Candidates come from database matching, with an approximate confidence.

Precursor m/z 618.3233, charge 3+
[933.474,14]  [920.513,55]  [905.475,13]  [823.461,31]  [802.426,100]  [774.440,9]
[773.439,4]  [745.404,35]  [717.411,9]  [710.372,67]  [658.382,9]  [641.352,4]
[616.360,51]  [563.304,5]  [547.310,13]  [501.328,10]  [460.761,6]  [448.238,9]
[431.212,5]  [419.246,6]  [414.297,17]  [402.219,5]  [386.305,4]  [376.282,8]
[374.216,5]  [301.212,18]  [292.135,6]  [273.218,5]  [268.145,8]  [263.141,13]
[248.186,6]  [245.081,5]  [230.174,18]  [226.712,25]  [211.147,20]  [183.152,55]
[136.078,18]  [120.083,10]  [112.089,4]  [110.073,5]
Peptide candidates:
1. [+229.1629]-AISDEGMPIYQRPF: fairly confident
PTMs: a TMT 6/10/11-plex tag on the N-terminus; Elemental formula: C81[13C]4H130N19[15N]O24S; Cleavages seen: 12 of 13; Observed mass: 1851.948 Da; Peptide ends: one end was not made by the enzyme
Peak identities:
- b6, 802.43
- y5, 710.37
- PI-CO internal, 183.15
- y7, 920.51
- b4, 616.36
- b5, 745.40
- y6, 823.46
- PI internal, 211.15
- b1, 301.21
- intact tag, 230.17
- imm. Y, 136.08
- b2, 414.30
- b7, 933.47
- a7, 905.48
- y4, 547.31
- y2, 263.14
- b3, 501.33
- imm. F, 120.08
- a6, 774.44
- a5, 717.41
- YQR internal, 448.24
- PIYQR internal, 658.38
- YQ internal, 292.14
- y3, 419.25
- y7++, 460.76
- y3-NH3, 402.22
- a1, 273.22
- PIY internal, 374.22
- DE internal, 245.08
- imm. R-NH3, 112.09
- a2, 386.31

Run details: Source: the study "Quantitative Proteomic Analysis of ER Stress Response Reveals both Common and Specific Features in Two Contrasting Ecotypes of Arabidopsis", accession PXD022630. The sample comes from Arabidopsis thaliana. Recorded for this sample: material: whole seedlings. Cleavage enzyme: trypsin. Instrument: Q Exactive (fragmentation by HCD).